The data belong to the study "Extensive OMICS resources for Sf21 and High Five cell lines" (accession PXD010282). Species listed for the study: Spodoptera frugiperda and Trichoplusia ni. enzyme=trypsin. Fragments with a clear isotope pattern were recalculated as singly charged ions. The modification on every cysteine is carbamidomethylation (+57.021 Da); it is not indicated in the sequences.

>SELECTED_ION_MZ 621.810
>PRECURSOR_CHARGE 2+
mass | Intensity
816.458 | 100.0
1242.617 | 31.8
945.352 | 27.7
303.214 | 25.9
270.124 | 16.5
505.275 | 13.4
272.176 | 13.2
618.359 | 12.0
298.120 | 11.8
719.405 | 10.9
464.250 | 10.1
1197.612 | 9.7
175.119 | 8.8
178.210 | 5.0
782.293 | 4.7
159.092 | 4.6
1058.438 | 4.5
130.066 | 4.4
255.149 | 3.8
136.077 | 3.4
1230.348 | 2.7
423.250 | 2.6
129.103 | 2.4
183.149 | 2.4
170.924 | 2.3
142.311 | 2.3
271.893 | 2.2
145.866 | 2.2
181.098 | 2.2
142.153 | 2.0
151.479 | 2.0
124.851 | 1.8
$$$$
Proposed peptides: {"(pyro)-QWEPTLSDKR": "firm"}
Calculated monoisotopic mass: 1241.6041 Da
Backbone bonds with an ion: 7 of 9
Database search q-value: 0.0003
Peak identities:
175.119,y1
303.214,y2
505.275,y4
618.359,y5
719.405,y6
816.458,y7
298.120,b2
464.250,y8-H2O²⁺
270.124,a2
1242.617,parent
159.092,immonium W